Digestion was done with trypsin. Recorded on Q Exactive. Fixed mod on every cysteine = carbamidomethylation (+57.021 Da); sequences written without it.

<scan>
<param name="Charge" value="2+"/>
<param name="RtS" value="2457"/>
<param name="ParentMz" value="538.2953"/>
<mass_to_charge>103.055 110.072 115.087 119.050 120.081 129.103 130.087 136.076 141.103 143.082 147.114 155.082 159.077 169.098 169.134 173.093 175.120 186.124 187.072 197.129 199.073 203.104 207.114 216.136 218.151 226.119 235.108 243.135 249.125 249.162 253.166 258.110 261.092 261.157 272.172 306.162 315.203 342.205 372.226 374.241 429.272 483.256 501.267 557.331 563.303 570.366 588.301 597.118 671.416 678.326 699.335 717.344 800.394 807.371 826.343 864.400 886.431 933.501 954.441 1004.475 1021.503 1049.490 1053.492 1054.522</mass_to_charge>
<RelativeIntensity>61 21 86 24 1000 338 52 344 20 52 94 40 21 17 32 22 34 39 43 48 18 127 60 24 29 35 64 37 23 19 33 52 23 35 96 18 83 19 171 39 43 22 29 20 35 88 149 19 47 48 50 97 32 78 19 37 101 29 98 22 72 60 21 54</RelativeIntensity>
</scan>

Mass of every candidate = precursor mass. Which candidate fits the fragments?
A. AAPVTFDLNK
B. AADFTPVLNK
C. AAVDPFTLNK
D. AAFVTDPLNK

Candidate B.

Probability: 99%
Peaks accounted for: a2 115.087; immonium F 120.081; y1-H2O 129.103; y1-NH3 130.087; b2 143.082; y1 147.114; b3 258.110; y2 261.157; y3 374.241; y5 570.366; y6 671.416; y8 933.501
Further peaks fit a co-eluting peptide: GKGKEAEDAYFSFESEGPAK (4+, m/z 537.51): b2 186.124; y2 218.151; y3 315.203; y4 372.226; y5 501.267; y6 588.301; y7 717.344; b9 886.431; b10 1049.490